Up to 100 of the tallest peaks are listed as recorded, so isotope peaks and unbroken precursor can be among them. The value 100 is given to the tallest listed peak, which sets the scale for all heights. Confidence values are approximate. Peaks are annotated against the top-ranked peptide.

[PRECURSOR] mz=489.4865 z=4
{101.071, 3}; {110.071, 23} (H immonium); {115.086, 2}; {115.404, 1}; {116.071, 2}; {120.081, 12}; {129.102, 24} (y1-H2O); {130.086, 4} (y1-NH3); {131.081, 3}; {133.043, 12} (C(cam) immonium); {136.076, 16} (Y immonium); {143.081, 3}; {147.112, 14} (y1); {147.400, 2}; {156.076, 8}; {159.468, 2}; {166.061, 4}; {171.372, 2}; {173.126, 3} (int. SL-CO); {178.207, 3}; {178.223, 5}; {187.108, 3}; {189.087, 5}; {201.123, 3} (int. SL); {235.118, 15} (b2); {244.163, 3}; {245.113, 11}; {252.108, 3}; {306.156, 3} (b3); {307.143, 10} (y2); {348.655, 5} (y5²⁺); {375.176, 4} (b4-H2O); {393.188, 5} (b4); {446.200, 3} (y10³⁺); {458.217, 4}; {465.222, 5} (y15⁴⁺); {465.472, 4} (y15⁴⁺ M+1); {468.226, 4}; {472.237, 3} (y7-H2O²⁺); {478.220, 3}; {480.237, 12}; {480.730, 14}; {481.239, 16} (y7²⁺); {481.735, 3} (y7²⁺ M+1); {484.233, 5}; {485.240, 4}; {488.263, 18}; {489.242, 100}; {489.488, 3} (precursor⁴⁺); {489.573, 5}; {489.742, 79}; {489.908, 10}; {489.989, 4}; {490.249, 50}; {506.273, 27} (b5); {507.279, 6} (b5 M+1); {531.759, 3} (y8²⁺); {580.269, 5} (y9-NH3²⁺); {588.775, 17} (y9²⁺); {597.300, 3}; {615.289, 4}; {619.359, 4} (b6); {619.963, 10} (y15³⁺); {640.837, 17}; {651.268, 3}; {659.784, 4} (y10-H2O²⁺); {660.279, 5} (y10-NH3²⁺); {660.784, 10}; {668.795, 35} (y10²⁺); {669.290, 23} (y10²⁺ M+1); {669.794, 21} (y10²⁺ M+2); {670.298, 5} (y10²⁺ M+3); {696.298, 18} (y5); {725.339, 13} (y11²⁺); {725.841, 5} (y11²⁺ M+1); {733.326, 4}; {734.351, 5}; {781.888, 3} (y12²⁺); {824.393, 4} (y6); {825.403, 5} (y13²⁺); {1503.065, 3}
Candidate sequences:
* PHASLIC[Carbamidomethyl]NTHKPYEC[Carbamidomethyl]K (99%)
Mods: carbamidomethylation on C7 and carbamidomethylation on C15 | Molecular formula: C84H131N25O25S2 | Calculated monoisotopic mass: 1953.9189 Da | Precursor error: -1.0 ppm | Residues whose order the peaks leave open: P12-E14

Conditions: Sample conditions: run type: standard; material: synthetic tryptic peptide pool. MS instrument: Orbitrap Fusion ETD | fragmentation: HCD. Origin: chemical peptide synthesis.